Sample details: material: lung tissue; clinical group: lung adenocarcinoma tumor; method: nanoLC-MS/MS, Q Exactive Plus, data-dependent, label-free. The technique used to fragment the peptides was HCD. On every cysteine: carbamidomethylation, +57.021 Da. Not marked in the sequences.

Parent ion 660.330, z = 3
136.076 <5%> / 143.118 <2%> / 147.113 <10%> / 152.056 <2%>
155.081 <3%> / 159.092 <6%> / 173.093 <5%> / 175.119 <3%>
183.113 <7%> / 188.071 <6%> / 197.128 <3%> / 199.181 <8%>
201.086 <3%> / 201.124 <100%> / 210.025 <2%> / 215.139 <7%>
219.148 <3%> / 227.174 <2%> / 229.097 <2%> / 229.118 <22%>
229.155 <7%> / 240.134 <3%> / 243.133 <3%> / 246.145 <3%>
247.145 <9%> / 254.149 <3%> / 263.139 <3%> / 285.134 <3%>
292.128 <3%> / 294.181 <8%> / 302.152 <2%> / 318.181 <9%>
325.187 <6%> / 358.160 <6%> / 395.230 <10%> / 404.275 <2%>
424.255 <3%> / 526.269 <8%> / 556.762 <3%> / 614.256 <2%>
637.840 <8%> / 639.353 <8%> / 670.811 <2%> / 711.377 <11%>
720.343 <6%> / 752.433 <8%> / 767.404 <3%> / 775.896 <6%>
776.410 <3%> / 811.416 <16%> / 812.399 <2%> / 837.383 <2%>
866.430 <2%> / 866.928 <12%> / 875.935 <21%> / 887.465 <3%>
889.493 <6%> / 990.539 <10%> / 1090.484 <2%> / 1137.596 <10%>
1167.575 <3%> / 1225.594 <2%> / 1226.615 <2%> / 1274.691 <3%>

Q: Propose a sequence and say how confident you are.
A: {"DLEAEFHFTHLIMTFK": "secure"}

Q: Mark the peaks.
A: {"147.113": "y1+", "173.093": "EA-CO internal", "199.181": "LI-CO internal", "201.086": "EA internal", "201.124": "a2+", "215.139": "LE-CO internal", "227.174": "LI internal", "229.118": "b2+", "243.133": "LE internal", "285.134": "FH internal", "294.181": "y2+", "358.160": "b3+", "395.230": "y3+", "526.269": "y4+", "637.840": "y10++", "639.353": "y5+", "670.811": "b11++", "711.377": "y11++", "752.433": "y6+", "775.896": "y12++", "811.416": "y13++", "866.928": "y14-H2O++", "875.935": "y14++", "889.493": "y7+", "990.539": "y8+", "1090.484": "b9+", "1137.596": "y9+"}

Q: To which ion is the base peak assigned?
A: The peak at m/z 201.124 is a2+: the first 2 residues (DL), charge 1+, minus CO.

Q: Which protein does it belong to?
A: Laminin subunit beta-1 (LAMB1, P07942), residues 126 to 141 (not unique: other genes encoding it, 1).

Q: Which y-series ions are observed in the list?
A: y1, y2, y3, y4, y5, y6, y7, y8, y9, y10, y11, y12, y13 and y14.